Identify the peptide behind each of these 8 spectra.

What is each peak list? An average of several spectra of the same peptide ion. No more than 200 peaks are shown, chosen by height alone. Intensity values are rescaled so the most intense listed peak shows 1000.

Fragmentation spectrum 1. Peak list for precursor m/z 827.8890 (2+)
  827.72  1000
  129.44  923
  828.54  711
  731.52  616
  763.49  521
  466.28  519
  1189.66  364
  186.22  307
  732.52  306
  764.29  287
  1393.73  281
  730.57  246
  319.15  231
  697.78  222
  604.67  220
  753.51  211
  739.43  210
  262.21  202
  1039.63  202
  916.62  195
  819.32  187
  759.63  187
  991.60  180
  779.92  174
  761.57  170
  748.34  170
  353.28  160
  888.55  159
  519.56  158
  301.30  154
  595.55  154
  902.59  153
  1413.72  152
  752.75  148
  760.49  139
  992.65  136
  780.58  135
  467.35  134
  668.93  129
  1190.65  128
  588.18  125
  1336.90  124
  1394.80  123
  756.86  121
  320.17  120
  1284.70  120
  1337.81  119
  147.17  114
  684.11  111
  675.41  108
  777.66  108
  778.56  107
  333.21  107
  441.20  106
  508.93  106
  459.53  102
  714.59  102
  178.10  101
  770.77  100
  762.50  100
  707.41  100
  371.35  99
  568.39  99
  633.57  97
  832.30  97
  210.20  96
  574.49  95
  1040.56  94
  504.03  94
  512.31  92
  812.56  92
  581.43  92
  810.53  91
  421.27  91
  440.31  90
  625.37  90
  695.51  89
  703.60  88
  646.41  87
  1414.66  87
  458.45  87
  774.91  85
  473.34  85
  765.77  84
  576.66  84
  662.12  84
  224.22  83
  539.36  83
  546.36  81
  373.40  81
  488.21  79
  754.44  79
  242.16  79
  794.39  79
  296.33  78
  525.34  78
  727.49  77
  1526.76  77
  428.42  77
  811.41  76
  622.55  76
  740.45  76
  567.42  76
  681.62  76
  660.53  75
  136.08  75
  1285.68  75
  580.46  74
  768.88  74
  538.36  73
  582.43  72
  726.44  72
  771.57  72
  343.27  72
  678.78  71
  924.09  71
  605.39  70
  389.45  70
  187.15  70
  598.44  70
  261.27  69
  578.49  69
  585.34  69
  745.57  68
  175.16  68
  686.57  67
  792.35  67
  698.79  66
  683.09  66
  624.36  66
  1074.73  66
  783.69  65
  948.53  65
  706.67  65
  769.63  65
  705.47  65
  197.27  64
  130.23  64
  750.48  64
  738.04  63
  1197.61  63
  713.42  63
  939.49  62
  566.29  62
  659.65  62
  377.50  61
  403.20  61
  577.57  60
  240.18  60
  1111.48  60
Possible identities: {"KLESSAHYSADFGKD": "secure"}
Residues the ladder does not order: S5-A6, S9-A10, K14-D15
Assigned peaks:
m/z 136.08: immonium Y
m/z 224.22: b2-H2O
m/z 242.16: b2
m/z 262.21: y2
m/z 319.15: y3
m/z 343.27: a3
m/z 353.28: b3-H2O
m/z 371.35: b3
m/z 440.31: b4-H2O
m/z 458.45: b4
m/z 466.28: y4
m/z 467.35: y4 13C
m/z 581.43: y5
m/z 598.44: b6-H2O
m/z 707.41: y13²⁺
m/z 739.43: y7
m/z 740.45: y7 13C
m/z 753.51: b7
m/z 754.44: b7 13C
m/z 902.59: y8
m/z 916.62: b8
m/z 1039.63: y9
m/z 1040.56: y9 13C
m/z 1074.73: b10
m/z 1189.66: b11
m/z 1190.65: b11 13C
m/z 1197.61: y11
m/z 1284.70: y12
m/z 1285.68: y12 13C
m/z 1393.73: b13
m/z 1394.80: b13 13C
m/z 1413.72: y13
m/z 1414.66: y13 13C
m/z 1526.76: y14

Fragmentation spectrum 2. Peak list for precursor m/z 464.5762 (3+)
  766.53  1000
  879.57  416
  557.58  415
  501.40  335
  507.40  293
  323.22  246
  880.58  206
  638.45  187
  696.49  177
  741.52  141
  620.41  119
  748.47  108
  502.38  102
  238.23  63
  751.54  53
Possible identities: {"FMSFIAGHKPEK": "probable"}
Residues the ladder does not order: F1-M2, S3-F4, A6-G7, K9-K12
Assigned peaks:
m/z 501.40: y4
m/z 502.38: y4 13C
m/z 557.58: y10²⁺
m/z 620.41: y5-H2O
m/z 638.45: y5
m/z 748.47: y7-H2O
m/z 766.53: y7
m/z 879.57: y8
m/z 880.58: y8 13C

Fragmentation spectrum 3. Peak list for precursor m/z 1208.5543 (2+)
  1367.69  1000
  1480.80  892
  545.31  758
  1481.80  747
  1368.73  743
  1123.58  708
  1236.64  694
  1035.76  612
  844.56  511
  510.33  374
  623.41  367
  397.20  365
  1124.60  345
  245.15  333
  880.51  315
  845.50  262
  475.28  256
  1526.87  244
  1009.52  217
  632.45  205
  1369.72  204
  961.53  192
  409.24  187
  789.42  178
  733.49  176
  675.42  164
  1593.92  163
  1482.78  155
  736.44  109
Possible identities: {"FNFPDDSIIMLNEEQTDPYK": "secure"}
Residues the ladder does not order: F1-F3, P4-D6, E14-Q15, T16-K20
Assigned peaks:
m/z 245.15: b2-NH3
m/z 409.24: b3
m/z 623.41: y5
m/z 675.42: y11-H2O²⁺
m/z 733.49: y6-H2O
m/z 736.44: b6
m/z 880.51: y7
m/z 1009.52: y8
m/z 1123.58: y9
m/z 1124.60: y9 13C
m/z 1236.64: y10
m/z 1367.69: y11
m/z 1368.73: y11 13C
m/z 1480.80: y12
m/z 1481.80: y12 13C
m/z 1593.92: y13

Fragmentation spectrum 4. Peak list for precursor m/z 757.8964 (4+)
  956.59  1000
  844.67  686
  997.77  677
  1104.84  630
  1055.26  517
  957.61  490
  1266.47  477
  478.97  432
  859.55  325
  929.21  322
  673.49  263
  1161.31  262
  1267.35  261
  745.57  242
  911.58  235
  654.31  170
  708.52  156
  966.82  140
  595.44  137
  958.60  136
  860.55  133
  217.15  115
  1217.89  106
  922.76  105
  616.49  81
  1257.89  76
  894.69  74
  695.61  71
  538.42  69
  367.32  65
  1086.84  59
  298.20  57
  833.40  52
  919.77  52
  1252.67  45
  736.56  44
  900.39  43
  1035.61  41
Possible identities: {"IPSEAPLIVDHYRPPNSWPDAGTINIR": "secure"}
Residues the ladder does not order: I1-S3, E4-A5, Y12-N16, S17-W18, D20-A21, T23-R27
Assigned peaks:
m/z 298.20: b3
m/z 478.97: y9²⁺
m/z 595.44: b6
m/z 616.49: y5
m/z 673.49: y6
m/z 708.52: b7
m/z 844.67: y22³⁺
m/z 859.55: y8
m/z 860.55: y8 13C
m/z 900.39: b16²⁺
m/z 911.58: y24³⁺
m/z 929.21: y16²⁺
m/z 956.59: y9
m/z 957.61: y9 13C
m/z 997.77: y17²⁺
m/z 1035.61: b10
m/z 1055.26: y18²⁺
m/z 1104.84: y19²⁺
m/z 1161.31: y20²⁺
m/z 1217.89: y21²⁺
m/z 1266.47: y22²⁺

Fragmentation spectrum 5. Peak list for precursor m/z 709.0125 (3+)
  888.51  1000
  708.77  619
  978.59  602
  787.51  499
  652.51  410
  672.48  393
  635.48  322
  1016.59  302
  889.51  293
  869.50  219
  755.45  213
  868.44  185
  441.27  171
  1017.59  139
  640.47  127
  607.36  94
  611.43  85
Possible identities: {"KLPQNAPDNMQTDIAEDPK": "probable"}
Residues the ladder does not order: K1-A6, P7-N9, I14-K19
Assigned peaks:
m/z 635.48: b6-NH3
m/z 652.51: b6
m/z 672.48: y6
m/z 787.51: y7
m/z 888.51: y8
m/z 889.51: y8 13C
m/z 978.59: b9
m/z 1016.59: y9
m/z 1017.59: y9 13C

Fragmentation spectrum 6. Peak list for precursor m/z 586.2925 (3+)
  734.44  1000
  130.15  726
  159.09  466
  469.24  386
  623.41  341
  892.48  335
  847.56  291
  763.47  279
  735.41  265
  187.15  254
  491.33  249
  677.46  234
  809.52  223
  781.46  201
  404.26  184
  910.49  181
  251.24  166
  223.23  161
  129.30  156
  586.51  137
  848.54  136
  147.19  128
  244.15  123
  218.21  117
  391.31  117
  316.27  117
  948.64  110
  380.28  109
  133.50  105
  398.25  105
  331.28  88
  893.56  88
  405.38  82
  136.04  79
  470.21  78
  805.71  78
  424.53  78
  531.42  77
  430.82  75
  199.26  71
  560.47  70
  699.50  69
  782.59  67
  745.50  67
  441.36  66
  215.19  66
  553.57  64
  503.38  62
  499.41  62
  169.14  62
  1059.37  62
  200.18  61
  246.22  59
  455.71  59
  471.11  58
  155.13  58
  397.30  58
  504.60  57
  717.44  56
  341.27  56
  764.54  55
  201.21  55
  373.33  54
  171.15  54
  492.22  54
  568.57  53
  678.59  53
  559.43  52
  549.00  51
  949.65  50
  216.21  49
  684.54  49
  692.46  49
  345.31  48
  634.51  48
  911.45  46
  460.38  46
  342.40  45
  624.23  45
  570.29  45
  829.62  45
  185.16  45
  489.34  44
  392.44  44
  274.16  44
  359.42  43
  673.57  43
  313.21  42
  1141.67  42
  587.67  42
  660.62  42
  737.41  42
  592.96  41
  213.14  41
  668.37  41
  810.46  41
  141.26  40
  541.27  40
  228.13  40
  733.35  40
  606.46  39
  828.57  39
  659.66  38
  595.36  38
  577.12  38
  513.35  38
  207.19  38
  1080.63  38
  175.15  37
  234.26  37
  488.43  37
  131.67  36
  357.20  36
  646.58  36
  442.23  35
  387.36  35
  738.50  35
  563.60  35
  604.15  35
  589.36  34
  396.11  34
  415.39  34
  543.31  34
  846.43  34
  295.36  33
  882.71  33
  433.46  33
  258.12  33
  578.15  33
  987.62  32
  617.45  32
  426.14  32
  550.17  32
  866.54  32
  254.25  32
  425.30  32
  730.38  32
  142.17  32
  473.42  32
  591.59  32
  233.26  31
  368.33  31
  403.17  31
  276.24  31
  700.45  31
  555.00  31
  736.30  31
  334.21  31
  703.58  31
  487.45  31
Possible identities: {"HIM(ox)APGWTLGWSWAK": "secure"}
Residues the ladder does not order: H1-I2, P5-G6
Assigned peaks:
m/z 130.15: y1-NH3
m/z 147.19: y1
m/z 159.09: immonium W
m/z 218.21: y2
m/z 223.23: a2
m/z 251.24: b2
m/z 380.28: b3-H2O
m/z 398.25: b3
m/z 404.26: y3
m/z 469.24: b4
m/z 470.21: b4 13C
m/z 491.33: y4
m/z 492.22: y4 13C
m/z 623.41: b6
m/z 624.23: b6 13C
m/z 677.46: y5
m/z 678.59: y5 13C
m/z 734.44: y6
m/z 735.41: y6 13C
m/z 809.52: b7
m/z 847.56: y7
m/z 848.54: y7 13C
m/z 892.48: b8-H2O
m/z 893.56: b8-H2O 13C
m/z 910.49: b8
m/z 911.45: b8 13C
m/z 948.64: y8
m/z 949.65: y8 13C
m/z 1080.63: b10

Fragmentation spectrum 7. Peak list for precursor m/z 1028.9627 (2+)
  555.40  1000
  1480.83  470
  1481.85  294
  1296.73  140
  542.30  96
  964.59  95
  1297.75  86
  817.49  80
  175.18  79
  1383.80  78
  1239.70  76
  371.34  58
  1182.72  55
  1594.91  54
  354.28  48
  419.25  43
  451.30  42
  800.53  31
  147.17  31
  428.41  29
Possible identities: {"GTC(cam)GSNPSGGFAFFDPSPVR": "secure"}
Residues the ladder does not order: G1-S5, F11-A12, F14-D15, P16-S17, P18-V19
Assigned peaks:
m/z 175.18: y1
m/z 354.28: y3-NH3
m/z 371.34: y3
m/z 555.40: y5
m/z 817.49: y7
m/z 964.59: y8
m/z 1182.72: y10
m/z 1239.70: y11
m/z 1296.73: y12
m/z 1297.75: y12 13C
m/z 1383.80: y13
m/z 1480.83: y14
m/z 1481.85: y14 13C
m/z 1594.91: y15

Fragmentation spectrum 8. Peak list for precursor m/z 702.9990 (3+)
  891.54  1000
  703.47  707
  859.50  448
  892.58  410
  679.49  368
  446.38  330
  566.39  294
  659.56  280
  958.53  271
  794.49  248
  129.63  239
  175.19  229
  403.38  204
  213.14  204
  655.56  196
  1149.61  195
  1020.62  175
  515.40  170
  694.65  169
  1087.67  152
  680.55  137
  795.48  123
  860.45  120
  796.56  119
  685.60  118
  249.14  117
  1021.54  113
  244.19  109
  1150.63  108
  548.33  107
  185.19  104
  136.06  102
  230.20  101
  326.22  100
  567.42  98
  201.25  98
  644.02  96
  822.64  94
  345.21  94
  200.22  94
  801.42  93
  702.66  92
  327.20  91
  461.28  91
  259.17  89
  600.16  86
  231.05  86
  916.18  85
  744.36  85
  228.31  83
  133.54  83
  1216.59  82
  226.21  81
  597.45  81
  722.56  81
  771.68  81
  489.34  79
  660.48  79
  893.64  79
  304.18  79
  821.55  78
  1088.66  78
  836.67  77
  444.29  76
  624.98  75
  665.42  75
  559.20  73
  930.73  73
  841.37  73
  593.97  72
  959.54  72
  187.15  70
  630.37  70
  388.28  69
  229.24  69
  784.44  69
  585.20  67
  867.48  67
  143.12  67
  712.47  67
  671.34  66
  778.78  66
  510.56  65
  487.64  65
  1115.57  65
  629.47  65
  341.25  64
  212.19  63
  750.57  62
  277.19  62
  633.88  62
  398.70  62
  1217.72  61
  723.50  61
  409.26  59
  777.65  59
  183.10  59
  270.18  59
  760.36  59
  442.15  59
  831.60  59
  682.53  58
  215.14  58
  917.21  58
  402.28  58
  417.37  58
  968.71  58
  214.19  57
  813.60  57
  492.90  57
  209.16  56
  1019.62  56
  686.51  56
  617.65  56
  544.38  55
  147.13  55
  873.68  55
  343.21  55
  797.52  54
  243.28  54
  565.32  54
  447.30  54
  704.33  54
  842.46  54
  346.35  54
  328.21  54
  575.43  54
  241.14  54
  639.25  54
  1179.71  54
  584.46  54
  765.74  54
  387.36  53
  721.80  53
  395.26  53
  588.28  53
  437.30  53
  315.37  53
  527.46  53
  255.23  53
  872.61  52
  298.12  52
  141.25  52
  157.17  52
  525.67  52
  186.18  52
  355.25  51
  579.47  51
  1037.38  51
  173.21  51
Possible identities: {"KTDGINDDVEEPDLYVER": "secure"}
Residues the ladder does not order: K1-T2
Assigned peaks:
m/z 136.06: immonium Y
m/z 175.19: y1
m/z 212.19: b2-H2O
m/z 230.20: b2
m/z 304.18: y2
m/z 345.21: b3
m/z 402.28: b4
m/z 403.38: y3
m/z 446.38: y7²⁺
m/z 515.40: b5
m/z 544.38: b10²⁺
m/z 548.33: y4-H2O
m/z 566.39: y4
m/z 567.42: y4 13C
m/z 629.47: b6
m/z 679.49: y5
m/z 680.55: y5 13C
m/z 744.36: b7
m/z 771.68: b14²⁺
m/z 794.49: y6
m/z 795.48: y6 13C
m/z 859.50: b8
m/z 860.45: b8 13C
m/z 891.54: y7
m/z 892.58: y7 13C
m/z 958.53: b9
m/z 959.54: b9 13C
m/z 1020.62: y8
m/z 1021.54: y8 13C
m/z 1087.67: b10
m/z 1088.66: b10 13C
m/z 1149.61: y9
m/z 1150.63: y9 13C
m/z 1216.59: b11
m/z 1217.72: b11 13C

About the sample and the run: This sample is of Zea mays origin. The method of fragmentation was HCD. MS2 resolution: low (0.5 m/z tolerance).